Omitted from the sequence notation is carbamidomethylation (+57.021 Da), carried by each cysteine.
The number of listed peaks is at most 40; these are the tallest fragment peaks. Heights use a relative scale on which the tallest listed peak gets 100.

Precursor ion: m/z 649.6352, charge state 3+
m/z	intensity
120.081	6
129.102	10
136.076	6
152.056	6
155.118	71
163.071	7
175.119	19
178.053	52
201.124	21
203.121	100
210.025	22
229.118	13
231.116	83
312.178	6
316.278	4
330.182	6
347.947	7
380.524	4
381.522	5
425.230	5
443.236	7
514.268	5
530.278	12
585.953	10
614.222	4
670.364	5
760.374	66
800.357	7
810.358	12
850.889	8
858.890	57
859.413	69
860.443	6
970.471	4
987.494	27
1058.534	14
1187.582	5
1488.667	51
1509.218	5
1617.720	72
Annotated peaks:
m/z 175.119: y1 +R
m/z 312.178: y2 +H
m/z 530.278: y4 +FA
m/z 760.374: y6 +TE
m/z 987.494: y8 +QV
m/z 1058.534: y9 +A
m/z 1187.582: y10 +E
m/z 1488.667: y13 +GED
m/z 1617.720: y14 +E
m/z 858.890: y15^2 +V
m/z 231.116: b2 +VM
m/z 330.182: b3 +V
m/z 970.471: y8-NH3
m/z 800.357: y14-H2O^2
m/z 203.121: a2
m/z 201.124: int. VT
m/z 229.118: int. VE
m/z 120.081: immonium F
Ranked matches:
1. VMVEGEDEAQVTEFAHR | 0.99
Mods: none
Monoisotopic mass: 1945.8840 Da
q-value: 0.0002
Protein's organism: Escherichia coli
Order not fixed by the main ion series: V1-M2, G5-D7, Q10-V11, T12-E13, F14-A15

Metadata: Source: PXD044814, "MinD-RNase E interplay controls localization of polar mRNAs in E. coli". Origin (species): Escherichia coli. Sample conditions: strain: chi1488 (minicell-producing); material: minicells (cell poles); extract: anti-GFP pull-down of MS2-GFP-bound RNA, on-bead tryptic digest. For digestion, trypsin was used. Spectrometer: Q Exactive Plus. The peak lists were processed by MaxQuant, which moves fragments of known charge to their 1+ m/z.